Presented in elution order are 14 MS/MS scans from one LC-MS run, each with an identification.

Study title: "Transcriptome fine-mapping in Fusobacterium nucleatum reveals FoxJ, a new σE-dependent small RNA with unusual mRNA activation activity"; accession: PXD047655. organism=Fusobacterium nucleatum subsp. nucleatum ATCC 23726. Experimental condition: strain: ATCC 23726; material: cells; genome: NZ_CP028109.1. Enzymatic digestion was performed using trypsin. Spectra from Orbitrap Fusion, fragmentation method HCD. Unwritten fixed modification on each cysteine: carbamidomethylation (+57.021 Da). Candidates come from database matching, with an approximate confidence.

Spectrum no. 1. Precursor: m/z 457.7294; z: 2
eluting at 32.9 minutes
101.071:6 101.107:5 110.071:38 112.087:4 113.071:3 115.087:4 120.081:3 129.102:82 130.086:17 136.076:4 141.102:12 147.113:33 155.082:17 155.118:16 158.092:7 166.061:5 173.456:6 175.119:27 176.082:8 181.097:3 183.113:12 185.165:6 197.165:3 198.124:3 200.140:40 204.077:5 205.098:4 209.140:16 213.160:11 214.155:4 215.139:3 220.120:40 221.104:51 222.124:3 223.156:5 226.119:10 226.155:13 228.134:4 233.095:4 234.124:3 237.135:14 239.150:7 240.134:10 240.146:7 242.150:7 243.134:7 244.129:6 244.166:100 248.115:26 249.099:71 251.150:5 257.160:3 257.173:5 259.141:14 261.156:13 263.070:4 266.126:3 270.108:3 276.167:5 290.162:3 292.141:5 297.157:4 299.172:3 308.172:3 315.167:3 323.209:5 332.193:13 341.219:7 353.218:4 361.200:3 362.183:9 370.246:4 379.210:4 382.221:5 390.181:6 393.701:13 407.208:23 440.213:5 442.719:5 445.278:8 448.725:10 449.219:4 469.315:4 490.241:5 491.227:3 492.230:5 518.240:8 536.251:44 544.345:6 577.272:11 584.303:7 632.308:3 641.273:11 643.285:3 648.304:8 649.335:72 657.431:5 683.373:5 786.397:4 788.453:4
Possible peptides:
1) QHLEMTR (confident)
Identified fragments:
- 101.071: a1
- 110.071: Imm-H
- 112.087: Imm-R-NH3
- 158.092: y1-NH3
- 175.119: y1
- 248.115: b2-H2O
- 249.099: b2-NH3
- 259.141: y2-NH3
- 266.126: b2
- 276.167: y2
- 361.200: b3-H2O
- 362.183: b3-NH3
- 379.210: b3
- 390.181: y3-NH3
- 393.701: y6++
- 407.208: y3
- 448.725: precursor-H2O++
- 449.219: precursor-NH3++
- 490.241: b4-H2O
- 491.227: b4-NH3
- 518.240: y4-H2O
- 536.251: y4
- 632.308: y5-NH3
- 649.335: y5
- 786.397: y6
Probably co-isolated: KQIVIANK (2+), giving y1 147.113, b2 257.160, y2 261.156, y3 332.193, b3 370.246, y4 445.278, b4 469.315, y5 544.345, y6 657.431

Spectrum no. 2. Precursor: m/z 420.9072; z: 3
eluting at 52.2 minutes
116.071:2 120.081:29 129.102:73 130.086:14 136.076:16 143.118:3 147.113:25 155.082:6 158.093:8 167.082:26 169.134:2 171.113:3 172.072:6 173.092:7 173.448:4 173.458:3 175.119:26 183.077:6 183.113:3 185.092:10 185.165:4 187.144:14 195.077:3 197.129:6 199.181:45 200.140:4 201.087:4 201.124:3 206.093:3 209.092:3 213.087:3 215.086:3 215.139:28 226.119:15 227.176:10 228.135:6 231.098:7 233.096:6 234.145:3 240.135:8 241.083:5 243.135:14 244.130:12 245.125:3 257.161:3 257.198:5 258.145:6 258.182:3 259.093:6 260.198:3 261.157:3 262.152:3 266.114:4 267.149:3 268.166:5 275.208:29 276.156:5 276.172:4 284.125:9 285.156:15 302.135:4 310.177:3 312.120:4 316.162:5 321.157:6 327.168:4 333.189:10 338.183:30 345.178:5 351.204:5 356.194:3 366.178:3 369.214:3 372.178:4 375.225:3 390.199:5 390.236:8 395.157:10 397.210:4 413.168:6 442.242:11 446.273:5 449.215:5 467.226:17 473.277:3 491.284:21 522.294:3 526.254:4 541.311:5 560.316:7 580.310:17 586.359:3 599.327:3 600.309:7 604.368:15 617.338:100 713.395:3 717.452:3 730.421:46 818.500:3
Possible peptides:
1) LEEATIITDKK (confident)
Identified fragments:
- 129.102: y1-H2O
- 130.086: y1-NH3
- 147.113: y1
- 215.139: a2
- 243.135: b2
- 257.198: y2-H2O
- 258.182: y2-NH3
- 275.208: y2
- 372.178: b3
- 390.236: y3
- 473.277: y4-H2O
- 491.284: y4
- 526.254: b5-H2O
- 586.359: y5-H2O
- 604.368: y5
- 717.452: y6
- 818.500: y7

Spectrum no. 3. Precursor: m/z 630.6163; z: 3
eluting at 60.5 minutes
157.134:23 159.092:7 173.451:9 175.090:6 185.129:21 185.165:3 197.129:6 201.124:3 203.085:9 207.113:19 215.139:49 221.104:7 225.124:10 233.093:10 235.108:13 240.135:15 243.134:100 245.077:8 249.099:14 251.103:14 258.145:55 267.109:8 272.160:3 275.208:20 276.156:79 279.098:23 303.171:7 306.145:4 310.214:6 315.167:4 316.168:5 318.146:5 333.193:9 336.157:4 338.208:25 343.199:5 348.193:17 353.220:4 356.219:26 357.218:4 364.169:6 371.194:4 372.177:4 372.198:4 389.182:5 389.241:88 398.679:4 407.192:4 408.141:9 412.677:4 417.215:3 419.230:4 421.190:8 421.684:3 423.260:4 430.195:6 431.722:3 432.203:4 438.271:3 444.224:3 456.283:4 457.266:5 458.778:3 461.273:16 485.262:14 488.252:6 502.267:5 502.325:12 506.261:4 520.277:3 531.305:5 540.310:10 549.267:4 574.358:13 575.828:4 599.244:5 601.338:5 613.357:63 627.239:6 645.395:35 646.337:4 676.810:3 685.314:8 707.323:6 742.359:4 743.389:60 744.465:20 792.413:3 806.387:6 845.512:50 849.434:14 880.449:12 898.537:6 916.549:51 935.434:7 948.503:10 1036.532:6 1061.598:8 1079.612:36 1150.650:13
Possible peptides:
1) YDELGTDSEHPTLCPR (fairly confident)
Identified fragments:
- 251.103: a2
- 279.098: b2
- 372.198: y6++
- 408.141: b3
- 431.722: y7-H2O++
- 432.203: y3
- 646.337: y5
- 685.314: y12++
- 743.389: y6
- 880.449: y7

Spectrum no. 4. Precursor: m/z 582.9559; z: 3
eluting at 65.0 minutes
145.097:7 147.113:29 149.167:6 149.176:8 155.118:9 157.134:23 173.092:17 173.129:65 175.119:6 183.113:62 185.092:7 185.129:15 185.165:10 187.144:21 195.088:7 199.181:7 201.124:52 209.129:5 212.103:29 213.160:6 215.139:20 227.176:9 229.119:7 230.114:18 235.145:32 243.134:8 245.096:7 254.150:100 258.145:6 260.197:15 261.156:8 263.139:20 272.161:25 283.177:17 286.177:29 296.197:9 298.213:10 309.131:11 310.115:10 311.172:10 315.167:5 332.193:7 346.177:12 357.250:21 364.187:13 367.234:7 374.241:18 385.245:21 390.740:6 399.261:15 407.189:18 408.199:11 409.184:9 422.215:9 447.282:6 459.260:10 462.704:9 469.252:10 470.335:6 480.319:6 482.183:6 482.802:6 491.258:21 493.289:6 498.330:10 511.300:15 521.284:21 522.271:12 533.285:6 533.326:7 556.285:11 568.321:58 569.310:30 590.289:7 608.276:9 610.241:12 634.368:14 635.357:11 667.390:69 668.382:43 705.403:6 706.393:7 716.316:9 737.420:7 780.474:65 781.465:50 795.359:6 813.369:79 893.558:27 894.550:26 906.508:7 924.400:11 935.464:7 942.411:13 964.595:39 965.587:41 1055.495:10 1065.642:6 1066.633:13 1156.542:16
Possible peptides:
1) GATVYVTLEPCSHQGK (confident)
Identified fragments:
- 147.113: y1
- 212.103: b3-H2O
- 230.114: b3
- 311.172: b4-H2O
- 315.167: y3-NH3
- 332.193: y3
- 407.189: y7++
- 462.704: y8-H2O++
- 469.252: y4
- 556.285: y5
- 716.316: y6
- 795.359: y7-H2O
- 813.369: y7
- 924.400: y8-H2O
- 942.411: y8
- 1055.495: y9
- 1156.542: y10
Probably co-isolated: VTALLVGHNIK (2+), giving b2 201.124, y2 260.197, b3 272.161, y3 374.241, b4 385.245, b5 498.330, y4 511.300, y5 568.321, y6 667.390, y7 780.474, y8 893.558, y9 964.595, y10 1065.642

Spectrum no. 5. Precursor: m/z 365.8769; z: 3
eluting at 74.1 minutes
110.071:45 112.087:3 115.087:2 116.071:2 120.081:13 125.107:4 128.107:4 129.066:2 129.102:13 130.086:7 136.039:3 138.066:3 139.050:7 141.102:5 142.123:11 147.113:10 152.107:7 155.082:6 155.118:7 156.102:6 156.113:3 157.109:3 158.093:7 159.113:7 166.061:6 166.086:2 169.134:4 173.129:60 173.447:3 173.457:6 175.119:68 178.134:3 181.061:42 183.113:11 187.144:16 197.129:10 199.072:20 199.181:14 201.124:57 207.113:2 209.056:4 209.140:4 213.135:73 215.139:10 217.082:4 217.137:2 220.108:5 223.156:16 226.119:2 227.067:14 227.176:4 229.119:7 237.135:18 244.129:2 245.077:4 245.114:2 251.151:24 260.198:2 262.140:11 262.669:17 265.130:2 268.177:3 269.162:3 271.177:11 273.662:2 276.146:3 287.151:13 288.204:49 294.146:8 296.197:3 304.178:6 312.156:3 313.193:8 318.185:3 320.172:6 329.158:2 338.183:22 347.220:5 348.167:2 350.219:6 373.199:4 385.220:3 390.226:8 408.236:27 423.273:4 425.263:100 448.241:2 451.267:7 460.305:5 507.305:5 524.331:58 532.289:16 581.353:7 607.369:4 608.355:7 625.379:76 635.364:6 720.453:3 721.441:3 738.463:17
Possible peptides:
1) EDILTVHLR (confident)
Identified fragments:
- 110.071: Imm-H
- 112.087: Imm-R-NH3
- 157.109: y1-H2O
- 158.093: y1-NH3
- 173.129: int. TV-CO
- 175.119: y1
- 183.113: int. TV-H2O
- 187.144: int. LT-CO
- 197.129: int. LT-H2O
- 199.181: int. IL-CO
- 201.124: int. TV
- 209.140: int. VH-CO
- 213.135: y3++
- 215.139: int. LT
- 217.082: a2
- 223.156: int. HL-CO
- 227.067: b2-H2O
- 227.176: int. IL
- 229.119: int. DI
- 237.135: int. VH
- 245.077: b2
- 251.151: int. HL
- 262.669: y4++
- 271.177: y2-NH3
- 288.204: y2
- 313.193: y5++
- 320.172: int. TVH-H2O
- 338.183: int. TVH
- 350.219: int. VHL
- 408.236: y3-NH3
- 425.263: y3
- 451.267: int. LTVH
- 507.305: y4-NH3
- 524.331: y4
- 607.369: y5-H2O
- 608.355: y5-NH3
- 625.379: y5
- 720.453: y6-H2O
- 721.441: y6-NH3
- 738.463: y6

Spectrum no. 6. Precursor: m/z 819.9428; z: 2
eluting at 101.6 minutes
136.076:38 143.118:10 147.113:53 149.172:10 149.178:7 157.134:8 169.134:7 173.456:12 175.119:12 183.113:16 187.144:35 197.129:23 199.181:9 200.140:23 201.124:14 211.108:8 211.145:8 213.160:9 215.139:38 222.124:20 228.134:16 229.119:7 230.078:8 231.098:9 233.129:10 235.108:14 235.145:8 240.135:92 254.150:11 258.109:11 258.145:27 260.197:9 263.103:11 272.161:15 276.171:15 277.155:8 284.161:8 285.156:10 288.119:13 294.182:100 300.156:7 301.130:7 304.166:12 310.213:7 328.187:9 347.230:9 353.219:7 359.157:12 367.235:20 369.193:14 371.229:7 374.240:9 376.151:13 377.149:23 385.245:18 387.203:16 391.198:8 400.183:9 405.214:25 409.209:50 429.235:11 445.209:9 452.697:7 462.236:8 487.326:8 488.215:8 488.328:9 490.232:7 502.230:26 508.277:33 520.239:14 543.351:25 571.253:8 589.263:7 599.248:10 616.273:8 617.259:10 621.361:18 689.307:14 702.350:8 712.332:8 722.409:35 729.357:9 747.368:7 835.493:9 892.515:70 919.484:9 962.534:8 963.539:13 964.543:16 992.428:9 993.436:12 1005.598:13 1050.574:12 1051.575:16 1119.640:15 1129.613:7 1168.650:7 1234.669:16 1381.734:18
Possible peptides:
1) EKFDNIGITLVDFK (confident)
Identified fragments:
- 147.113: y1
- 187.144: int. IT-CO
- 197.129: int. IT-H2O
- 200.140: int. NI-CO
- 213.160: int. LV
- 215.139: int. IT
- 228.134: int. NI
- 230.078: int. DN
- 235.108: int. FD-CO
- 240.135: b2-H2O
- 254.150: int. GIT-H2O
- 258.145: b2
- 263.103: int. FD
- 272.161: int. GIT
- 276.171: y2-H2O
- 277.155: y2-NH3
- 285.156: int. NIG
- 294.182: y2
- 328.187: int. LVD
- 377.149: int. FDN
- 385.245: int. IGIT
- 387.203: b3-H2O
- 391.198: y3-H2O
- 400.183: int. DNIG
- 405.214: b3
- 409.209: y3
- 429.235: int. TLVD
- 490.232: int. FDNI
- 502.230: b4-H2O
- 508.277: y4
- 520.239: b4
- 616.273: b5-H2O
- 617.259: b5-NH3
- 621.361: y5
- 722.409: y6
- 729.357: b6-H2O
- 747.368: b6
- 835.493: y7
- 892.515: y8
- 1005.598: y9
- 1119.640: y10
- 1234.669: y11
- 1381.734: y12

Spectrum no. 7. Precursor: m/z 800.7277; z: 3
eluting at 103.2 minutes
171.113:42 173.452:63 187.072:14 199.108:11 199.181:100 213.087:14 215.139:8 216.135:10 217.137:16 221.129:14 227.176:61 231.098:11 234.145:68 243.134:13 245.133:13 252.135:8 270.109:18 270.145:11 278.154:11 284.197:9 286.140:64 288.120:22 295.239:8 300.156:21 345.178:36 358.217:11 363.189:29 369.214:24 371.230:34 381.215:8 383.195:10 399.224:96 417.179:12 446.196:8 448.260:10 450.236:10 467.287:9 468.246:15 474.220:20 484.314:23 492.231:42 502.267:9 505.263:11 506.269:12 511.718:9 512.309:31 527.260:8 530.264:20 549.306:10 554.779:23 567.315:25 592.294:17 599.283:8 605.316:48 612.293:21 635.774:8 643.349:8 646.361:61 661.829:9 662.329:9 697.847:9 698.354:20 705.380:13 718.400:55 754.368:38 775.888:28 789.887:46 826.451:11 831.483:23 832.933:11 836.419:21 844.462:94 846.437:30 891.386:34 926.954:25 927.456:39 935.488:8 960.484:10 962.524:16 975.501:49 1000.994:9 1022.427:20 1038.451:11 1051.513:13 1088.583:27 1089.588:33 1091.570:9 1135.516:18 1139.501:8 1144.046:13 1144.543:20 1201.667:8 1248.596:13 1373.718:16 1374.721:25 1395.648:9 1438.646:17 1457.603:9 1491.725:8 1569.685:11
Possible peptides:
1) LGETFPERDTYEMILLEESK (fairly confident)
2) IGETFPERDTYEMILLEESK (doubtful)
Mass alone cannot separate the I and L versions.
Identified fragments under the best match:
- 171.113: b2
- 216.135: y2-H2O
- 234.145: y2
- 270.109: int. GET-H2O
- 288.120: int. GET
- 300.156: b3
- 345.178: y3-H2O
- 358.217: int. MIL
- 363.189: y3
- 383.195: b4-H2O
- 474.220: y4-H2O
- 492.231: y4
- 530.264: b5-H2O
- 599.283: int. PERDT
- 605.316: y5
- 718.400: y6
- 831.483: y7
- 926.954: y15++
- 927.456: y15++ M+1
- 962.524: y8
- 1091.570: y9
- 1144.046: y19++
- 1144.543: y19++ M+1
- 1438.646: b12
- 1569.685: b13
Probably co-isolated: IIGDIIMPTPTAVMK (2+), giving b2 227.176, y2 278.154, b3 284.197, b4 399.224, y4 448.260, b5 512.309, y5 549.306, y6 646.361, y8 844.462, y9 975.501, y10 1088.583, y11 1201.667, y13 1373.718

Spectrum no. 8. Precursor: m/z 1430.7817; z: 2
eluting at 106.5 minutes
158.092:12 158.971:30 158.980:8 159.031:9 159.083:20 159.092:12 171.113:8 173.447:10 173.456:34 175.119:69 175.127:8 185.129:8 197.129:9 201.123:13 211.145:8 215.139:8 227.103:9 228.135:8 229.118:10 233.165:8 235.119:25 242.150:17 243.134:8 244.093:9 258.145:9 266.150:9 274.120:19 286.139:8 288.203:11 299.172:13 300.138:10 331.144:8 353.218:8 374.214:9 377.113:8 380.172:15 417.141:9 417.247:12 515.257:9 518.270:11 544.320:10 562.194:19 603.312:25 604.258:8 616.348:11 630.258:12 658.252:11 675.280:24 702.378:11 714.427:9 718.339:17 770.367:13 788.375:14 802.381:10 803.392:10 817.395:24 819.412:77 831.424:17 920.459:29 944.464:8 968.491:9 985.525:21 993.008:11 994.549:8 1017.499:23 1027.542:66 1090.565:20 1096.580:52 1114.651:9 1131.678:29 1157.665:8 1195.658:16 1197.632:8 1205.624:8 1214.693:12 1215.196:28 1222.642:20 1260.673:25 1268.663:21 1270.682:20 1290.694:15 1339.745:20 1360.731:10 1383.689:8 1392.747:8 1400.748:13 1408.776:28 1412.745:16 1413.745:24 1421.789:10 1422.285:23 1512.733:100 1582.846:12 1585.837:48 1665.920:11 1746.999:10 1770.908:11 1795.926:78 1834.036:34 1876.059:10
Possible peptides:
1) TTTEIRPLDAQINVLPIPHGSALFTR (fairly confident)
Identified fragments:
- 158.092: y1-NH3
- 175.119: y1
- 286.139: b3-H2O
- 702.378: b6
- 968.491: y9-NH3
- 985.525: y9
- 1027.542: b9
- 1195.658: y11
- 1214.693: y22++
- 1215.196: y22++ M+1
- 1421.789: precursor-H2O++
- 1422.285: precursor-NH3++
- 1665.920: b15
- 1834.036: y17
- 1876.059: b17

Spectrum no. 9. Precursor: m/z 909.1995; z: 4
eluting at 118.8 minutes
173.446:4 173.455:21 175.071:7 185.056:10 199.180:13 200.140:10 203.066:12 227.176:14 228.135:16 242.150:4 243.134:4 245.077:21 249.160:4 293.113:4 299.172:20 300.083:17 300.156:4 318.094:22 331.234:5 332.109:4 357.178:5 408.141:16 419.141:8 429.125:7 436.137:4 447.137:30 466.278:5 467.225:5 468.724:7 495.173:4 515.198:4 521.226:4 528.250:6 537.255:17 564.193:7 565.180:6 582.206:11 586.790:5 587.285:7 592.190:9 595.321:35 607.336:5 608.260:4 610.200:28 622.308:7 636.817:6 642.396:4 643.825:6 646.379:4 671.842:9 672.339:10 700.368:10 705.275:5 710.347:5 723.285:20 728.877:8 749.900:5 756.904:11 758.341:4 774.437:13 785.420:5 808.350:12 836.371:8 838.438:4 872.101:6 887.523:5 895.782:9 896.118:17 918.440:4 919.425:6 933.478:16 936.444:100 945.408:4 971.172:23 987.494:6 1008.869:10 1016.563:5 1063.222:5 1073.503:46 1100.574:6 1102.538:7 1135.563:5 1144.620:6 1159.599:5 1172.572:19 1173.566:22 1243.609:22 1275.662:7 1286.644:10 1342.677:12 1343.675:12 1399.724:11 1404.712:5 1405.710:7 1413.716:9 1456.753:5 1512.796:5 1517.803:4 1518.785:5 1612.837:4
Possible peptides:
1) DSDEYIIIATSRPETMLADVAVAVHPEDERYK (confident)
Identified fragments:
- 175.071: a2
- 185.056: b2-H2O
- 199.180: int. II-CO
- 203.066: b2
- 227.176: int. II
- 242.150: int. AVA
- 245.077: int. DE
- 293.113: int. EY
- 300.083: b3-H2O
- 300.156: int. LAD
- 318.094: b3
- 332.109: int. SDE
- 357.178: int. ADVA
- 408.141: int. DEY
- 419.141: a4
- 429.125: b4-H2O
- 447.137: b4
- 466.278: y3
- 468.724: y7++
- 495.173: int. SDEY
- 521.226: int. DEYI
- 528.250: y8-H2O++
- 537.255: y8++
- 582.206: a5
- 586.790: y9++
- 592.190: b5-H2O
- 595.321: y4
- 610.200: b5
- 622.308: y10++
- 671.842: y11++
- 705.275: b6-H2O
- 710.347: y5
- 723.285: b6
- 836.371: b7
- 872.101: y23+++
- 895.782: y24+++
- 896.118: y24+++ M+1
- 918.440: y7-H2O
- 919.425: y7-NH3
- 933.478: y25+++
- 936.444: y7
- 971.172: y26+++
- 1008.869: y27+++
- 1063.222: y28+++
- 1073.503: y8
- 1135.563: y20++
- 1172.572: y9
- 1173.566: y9 M+1
- 1243.609: y10
- 1342.677: y11
- 1343.675: y11 M+1
- 1399.724: y25++
- 1413.716: y12
- 1512.796: y13
Probably co-isolated: NLALEMQEIGADSIAIK (2+), giving b2 228.135, b3 299.172, y3 331.234, y6 646.379, b6 672.339, y8 774.437, y9 887.523, y10 1016.563, y11 1144.620, y12 1275.662, y13 1404.712

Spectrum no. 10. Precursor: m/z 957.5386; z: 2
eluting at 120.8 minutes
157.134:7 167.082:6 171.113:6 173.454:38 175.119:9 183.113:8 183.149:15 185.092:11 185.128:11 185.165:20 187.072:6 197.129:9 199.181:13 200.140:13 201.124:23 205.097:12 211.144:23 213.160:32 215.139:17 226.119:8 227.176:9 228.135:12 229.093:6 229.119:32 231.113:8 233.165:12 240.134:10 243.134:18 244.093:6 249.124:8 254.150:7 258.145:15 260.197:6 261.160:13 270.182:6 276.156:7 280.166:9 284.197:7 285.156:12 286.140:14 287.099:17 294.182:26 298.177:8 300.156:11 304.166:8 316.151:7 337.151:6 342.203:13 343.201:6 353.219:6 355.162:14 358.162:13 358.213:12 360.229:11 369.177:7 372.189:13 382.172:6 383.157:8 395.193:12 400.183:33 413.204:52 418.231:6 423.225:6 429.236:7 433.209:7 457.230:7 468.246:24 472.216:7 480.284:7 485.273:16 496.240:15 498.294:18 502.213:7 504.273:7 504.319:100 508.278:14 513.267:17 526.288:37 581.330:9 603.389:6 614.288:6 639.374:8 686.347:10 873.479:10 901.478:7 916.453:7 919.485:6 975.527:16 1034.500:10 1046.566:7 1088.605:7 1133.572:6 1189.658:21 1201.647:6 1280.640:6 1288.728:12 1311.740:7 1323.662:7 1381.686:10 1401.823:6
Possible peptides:
1) LDGNILVTLGSNNVPLFK (confident)
Identified fragments:
- 201.124: a2
- 229.119: b2
- 258.145: a3
- 285.156: int. GNI
- 286.140: b3
- 287.099: int. DGN
- 294.182: y2
- 358.213: int. PLF
- 372.189: a4
- 382.172: b4-H2O
- 383.157: b4-NH3
- 400.183: b4
- 485.273: a5
- 496.240: b5-NH3
- 504.319: y4
- 513.267: b5
- 603.389: y5
- 901.478: y8-NH3
- 975.527: y9
- 1088.605: y10
- 1189.658: y11
- 1288.728: y12
- 1401.823: y13

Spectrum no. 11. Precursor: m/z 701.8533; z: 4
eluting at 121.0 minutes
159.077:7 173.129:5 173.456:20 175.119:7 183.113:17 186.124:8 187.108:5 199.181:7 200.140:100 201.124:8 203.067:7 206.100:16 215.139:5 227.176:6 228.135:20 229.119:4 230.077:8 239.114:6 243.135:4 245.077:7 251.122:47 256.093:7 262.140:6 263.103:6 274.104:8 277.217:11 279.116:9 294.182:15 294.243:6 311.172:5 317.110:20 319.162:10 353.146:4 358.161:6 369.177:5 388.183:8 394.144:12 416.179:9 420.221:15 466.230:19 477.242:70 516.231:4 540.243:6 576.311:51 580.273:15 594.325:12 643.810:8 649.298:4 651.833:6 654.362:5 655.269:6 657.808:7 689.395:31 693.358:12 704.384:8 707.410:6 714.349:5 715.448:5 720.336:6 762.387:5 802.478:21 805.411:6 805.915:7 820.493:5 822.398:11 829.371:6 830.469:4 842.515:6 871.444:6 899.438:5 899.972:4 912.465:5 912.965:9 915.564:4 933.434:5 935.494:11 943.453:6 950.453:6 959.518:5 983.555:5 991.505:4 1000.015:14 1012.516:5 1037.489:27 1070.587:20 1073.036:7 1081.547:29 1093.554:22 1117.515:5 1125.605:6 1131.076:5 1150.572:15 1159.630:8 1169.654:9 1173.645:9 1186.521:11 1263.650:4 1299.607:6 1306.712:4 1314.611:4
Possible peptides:
1) NISDNVYEAIREHLLSQELNFGDK (confident)
Identified fragments:
- 200.140: a2
- 228.135: b2
- 262.140: y2
- 317.110: int. SDN
- 319.162: y3
- 416.179: int. SDNV
- 466.230: y4
- 580.273: y5
- 693.358: y6
- 822.398: y7
- 899.972: y15++
- 933.434: y8-NH3
- 935.494: y16++
- 950.453: y8
- 991.505: y17-NH3++
- 1000.015: y17++
- 1037.489: y9
- 1073.036: y18-NH3++
- 1081.547: y18++
- 1131.076: y19++
- 1150.572: y10
- 1263.650: y11

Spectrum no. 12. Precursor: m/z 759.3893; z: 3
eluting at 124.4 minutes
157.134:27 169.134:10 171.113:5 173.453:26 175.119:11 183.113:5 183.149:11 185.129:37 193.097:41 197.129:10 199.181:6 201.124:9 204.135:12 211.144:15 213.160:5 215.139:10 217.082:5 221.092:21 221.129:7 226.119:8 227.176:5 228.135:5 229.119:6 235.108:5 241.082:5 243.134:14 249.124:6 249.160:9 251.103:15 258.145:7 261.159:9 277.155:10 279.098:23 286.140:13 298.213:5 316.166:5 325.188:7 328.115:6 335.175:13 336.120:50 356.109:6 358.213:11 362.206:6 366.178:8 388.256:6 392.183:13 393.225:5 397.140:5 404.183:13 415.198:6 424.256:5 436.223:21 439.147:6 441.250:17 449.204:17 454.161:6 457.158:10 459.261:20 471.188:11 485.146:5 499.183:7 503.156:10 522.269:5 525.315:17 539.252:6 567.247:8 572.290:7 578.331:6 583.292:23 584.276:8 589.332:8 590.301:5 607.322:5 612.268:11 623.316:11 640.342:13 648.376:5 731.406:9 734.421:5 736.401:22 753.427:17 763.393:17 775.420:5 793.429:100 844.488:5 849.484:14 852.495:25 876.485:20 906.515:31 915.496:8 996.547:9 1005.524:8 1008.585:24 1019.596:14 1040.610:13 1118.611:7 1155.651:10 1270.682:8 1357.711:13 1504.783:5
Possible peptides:
1) LAIEEDTFSDFGVVLDHLQK (confident)
Identified fragments:
- 157.134: a2
- 185.129: b2
- 258.145: y2-NH3
- 298.213: b3
- 366.178: int. LDH
- 388.256: y3
- 525.315: y4
- 578.331: y10++
- 623.316: y5-NH3
- 640.342: y5
- 736.401: y6-NH3
- 753.427: y6
- 852.495: y7
- 1008.585: y9
- 1155.651: y10
- 1270.682: y11
- 1357.711: y12
- 1504.783: y13

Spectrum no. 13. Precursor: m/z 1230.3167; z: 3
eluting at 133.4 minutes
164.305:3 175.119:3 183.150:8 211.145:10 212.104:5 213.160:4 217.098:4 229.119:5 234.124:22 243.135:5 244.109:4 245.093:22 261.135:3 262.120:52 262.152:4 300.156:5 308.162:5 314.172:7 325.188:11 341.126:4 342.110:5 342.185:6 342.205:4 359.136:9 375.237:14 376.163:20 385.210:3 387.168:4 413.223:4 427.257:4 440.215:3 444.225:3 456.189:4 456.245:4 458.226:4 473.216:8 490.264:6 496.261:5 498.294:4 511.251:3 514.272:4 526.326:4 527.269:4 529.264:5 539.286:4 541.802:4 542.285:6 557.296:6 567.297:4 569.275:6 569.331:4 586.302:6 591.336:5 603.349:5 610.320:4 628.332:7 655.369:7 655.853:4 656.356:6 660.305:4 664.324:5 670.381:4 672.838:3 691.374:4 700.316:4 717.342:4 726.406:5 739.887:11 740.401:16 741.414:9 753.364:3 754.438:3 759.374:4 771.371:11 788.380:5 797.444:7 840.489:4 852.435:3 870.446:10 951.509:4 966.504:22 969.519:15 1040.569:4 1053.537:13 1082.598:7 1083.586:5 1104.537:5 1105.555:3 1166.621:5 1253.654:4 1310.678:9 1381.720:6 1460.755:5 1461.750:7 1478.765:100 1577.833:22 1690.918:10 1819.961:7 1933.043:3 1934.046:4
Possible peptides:
1) NFNPLMATAADVVIVEALEIVPAGSLSPEHLDISR (confident)
Identified fragments:
- 175.119: y1
- 183.150: int. PL-CO
- 211.145: int. PL
- 212.104: int. NP
- 213.160: int. VI
- 229.119: int. VE
- 234.124: a2
- 243.135: int. LE
- 244.109: b2-H2O
- 245.093: b2-NH3
- 262.120: b2
- 262.152: y2
- 300.156: int. VEA
- 314.172: int. DVV
- 325.188: int. NPL
- 342.185: int. PLM
- 342.205: int. IVE
- 359.136: b3-NH3
- 375.237: y3
- 376.163: b3
- 385.210: int. ADVV
- 413.223: int. PLMA
- 427.257: int. DVVI
- 456.189: b4-NH3
- 473.216: b4
- 490.264: y4
- 514.272: int. PLMAT
- 527.269: y9++
- 569.275: b5-NH3
- 586.302: b5
- 603.349: y5
- 700.316: b6-NH3
- 717.342: b6
- 739.887: y14++
- 740.401: y6
- 788.380: b7
- 966.504: y8
- 1053.537: y9
- 1166.621: y10
- 1253.654: y11
- 1310.678: y12
- 1381.720: y13
- 1460.755: y14-H2O
- 1461.750: y14-NH3
- 1478.765: y14
- 1577.833: y15
- 1690.918: y16
- 1819.961: y17
- 1933.043: y18
- 1934.046: y18 M+1

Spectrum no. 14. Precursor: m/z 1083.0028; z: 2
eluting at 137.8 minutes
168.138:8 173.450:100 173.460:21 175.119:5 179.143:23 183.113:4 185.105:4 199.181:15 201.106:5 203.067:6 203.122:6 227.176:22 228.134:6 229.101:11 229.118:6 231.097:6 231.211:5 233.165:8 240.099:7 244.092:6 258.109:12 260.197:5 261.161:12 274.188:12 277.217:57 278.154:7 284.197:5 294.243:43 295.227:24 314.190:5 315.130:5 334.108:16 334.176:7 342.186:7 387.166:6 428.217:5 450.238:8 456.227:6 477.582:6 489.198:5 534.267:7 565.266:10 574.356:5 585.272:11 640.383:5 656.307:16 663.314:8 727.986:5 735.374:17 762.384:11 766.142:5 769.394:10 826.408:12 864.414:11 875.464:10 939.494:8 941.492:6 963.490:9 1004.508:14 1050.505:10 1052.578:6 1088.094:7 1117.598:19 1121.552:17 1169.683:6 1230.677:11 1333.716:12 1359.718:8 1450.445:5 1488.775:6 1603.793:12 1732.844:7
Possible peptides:
1) SDMVEDEELLELVEMEVR (confident)
Identified fragments:
- 175.119: y1
- 203.067: b2
- 274.188: y2
- 334.108: b3
- 534.267: y4
- 663.314: y5
- 762.384: y6
- 875.464: y7
- 1004.508: y8
- 1117.598: y9
- 1230.677: y10
- 1359.718: y11
- 1488.775: y12
- 1603.793: y13
- 1732.844: y14